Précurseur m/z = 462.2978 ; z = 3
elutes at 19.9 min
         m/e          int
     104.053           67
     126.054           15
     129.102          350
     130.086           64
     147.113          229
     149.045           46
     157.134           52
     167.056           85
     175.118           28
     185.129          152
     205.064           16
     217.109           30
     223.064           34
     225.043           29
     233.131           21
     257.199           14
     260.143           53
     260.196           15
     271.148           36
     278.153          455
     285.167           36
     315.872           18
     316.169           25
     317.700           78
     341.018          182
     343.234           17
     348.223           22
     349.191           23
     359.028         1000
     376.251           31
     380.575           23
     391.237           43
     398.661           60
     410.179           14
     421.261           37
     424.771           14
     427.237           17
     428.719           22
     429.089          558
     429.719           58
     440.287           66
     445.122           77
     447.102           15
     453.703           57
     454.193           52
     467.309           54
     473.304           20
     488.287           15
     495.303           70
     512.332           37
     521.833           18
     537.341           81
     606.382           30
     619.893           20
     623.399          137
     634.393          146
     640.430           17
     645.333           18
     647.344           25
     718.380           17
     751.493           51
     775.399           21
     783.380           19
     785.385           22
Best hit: RAGPIKKPPPPVK
Conf.: near certain, 99%
Lower-ranked matches: none
PTMs: none | Monoisotopic mass: 1383.8714 Da | Intensity explained: 30% | Backbone bonds with an ion: 8 of 12 | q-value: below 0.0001 | From protein: Protein PRRC2A (Prrc2a, Q7TSC1) | Position in protein: 947-959 | Organism: Mus musculus | Order taken from the database: R1-G3, P4-I5, P11-V12
Explained peaks: 129.102: y1-H2O; 147.113: y1; 634.393: y6; 623.399: b6; 537.341: y5; 317.700: y6^2; 495.303: b5; 440.287: y4; 130.086: y1-NH3; 467.309: a5; 751.493: b7; 391.237: internal PPPV; 285.167: b3; 376.251: b7^2; 619.893: b12^2; 473.304: b9^2; 521.833: b10^2; 343.234: y3; 488.287: internal PPPPV

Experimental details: Sample species: Mus musculus. Sample conditions: strain: NRAS-mutated mouse melanoma cells; material: cultured melanoma cells; medium: HAM F-12 with 10% fetal bovine serum; extract: anti-ARAF immunoprecipitation, on-bead tryptic digest. Peptides were produced with trypsin as the protease. Acquired on Q Exactive HF-X with HCD.